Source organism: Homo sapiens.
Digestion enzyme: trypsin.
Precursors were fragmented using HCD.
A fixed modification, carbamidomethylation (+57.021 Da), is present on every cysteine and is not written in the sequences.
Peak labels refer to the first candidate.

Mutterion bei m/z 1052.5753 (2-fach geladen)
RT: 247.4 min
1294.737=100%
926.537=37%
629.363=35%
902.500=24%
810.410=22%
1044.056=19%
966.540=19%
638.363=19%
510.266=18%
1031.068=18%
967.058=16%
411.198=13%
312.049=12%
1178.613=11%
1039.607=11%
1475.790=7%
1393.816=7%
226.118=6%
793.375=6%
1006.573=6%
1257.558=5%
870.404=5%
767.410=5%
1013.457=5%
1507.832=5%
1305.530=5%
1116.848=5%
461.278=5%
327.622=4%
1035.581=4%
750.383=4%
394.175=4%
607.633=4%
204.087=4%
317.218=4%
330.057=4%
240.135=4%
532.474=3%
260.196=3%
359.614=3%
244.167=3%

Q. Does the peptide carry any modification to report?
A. Yes. What should be reported: carbamylation on the N-terminus.

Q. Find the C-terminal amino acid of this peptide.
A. That is lysine (K).

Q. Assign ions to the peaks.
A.
226.12,internal-PQ
260.20,y2
317.22,y3
411.20,internal-PQAN
461.28,y5
510.27,internal-PQANV
629.36,y7
793.38,b7-NH3
810.41,b7
902.50,y19++
926.54,y10
966.54,y20++
1039.61,y11
1044.06,p-NH3++
1178.61,b11
1294.74,y14
1393.82,y15
1475.79,b14
1507.83,y16

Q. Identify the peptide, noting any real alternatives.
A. (+43.01)-EKPQANVPSALPSLPAGSGLK
Confidence: almost certain
Not ruled out: none

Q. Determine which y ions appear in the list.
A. y2, y3, y5, y7, y10, y11, y14, y15, y16, y19 and y20.

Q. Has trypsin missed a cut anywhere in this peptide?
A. Zero missed sites.

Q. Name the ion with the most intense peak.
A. Peak m/z 1294.737 -> y14: the last 14 residues (PSALPSLPAGSGLK), charge 1+.

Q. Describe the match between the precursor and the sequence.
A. Calculated m/z: 1052.5735; error: +1.7 ppm.